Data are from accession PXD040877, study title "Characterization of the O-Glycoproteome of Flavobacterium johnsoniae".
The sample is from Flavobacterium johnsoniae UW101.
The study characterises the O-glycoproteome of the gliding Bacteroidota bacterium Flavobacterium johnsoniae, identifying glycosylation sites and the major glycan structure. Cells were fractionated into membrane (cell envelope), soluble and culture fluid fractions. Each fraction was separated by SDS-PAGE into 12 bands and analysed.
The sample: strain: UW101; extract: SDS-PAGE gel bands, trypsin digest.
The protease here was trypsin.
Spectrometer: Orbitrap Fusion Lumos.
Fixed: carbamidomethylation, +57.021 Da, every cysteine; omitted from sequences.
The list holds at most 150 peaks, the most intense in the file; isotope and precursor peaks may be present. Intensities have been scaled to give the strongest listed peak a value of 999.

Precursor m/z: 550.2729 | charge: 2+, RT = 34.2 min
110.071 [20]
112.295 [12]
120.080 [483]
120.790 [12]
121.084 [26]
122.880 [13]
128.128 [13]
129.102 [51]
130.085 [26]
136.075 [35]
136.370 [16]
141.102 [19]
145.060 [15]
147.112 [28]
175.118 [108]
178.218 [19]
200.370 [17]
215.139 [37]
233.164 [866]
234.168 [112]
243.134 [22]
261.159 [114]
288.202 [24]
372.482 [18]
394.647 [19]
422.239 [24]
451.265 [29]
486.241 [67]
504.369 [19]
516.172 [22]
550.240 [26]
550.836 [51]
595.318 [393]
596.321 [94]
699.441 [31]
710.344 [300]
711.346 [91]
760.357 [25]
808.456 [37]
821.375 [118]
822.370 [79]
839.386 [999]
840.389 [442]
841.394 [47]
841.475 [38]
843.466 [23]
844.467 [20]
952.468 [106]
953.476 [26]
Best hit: FIEDGSYLR (prob. 0.99)
Modifications: none
Precursor error: -3.0 ppm
Organism: Flavobacterium johnsoniae
Matched peaks:
120.08	immonium F
121.08	immonium F isotope
136.08	immonium Y
145.06	int. GS
175.12	y1
215.14	int. IE-CO
233.16	a2
234.17	a2 isotope
243.13	int. IE
261.16	b2
288.20	y2
451.27	y3
595.32	y5
596.32	y5 isotope
710.34	y6
711.35	y6 isotope
821.38	y7-H2O
822.37	y7-H2O isotope
839.39	y7
840.39	y7 isotope
841.39	y7 2nd isotope
952.47	y8
953.48	y8 isotope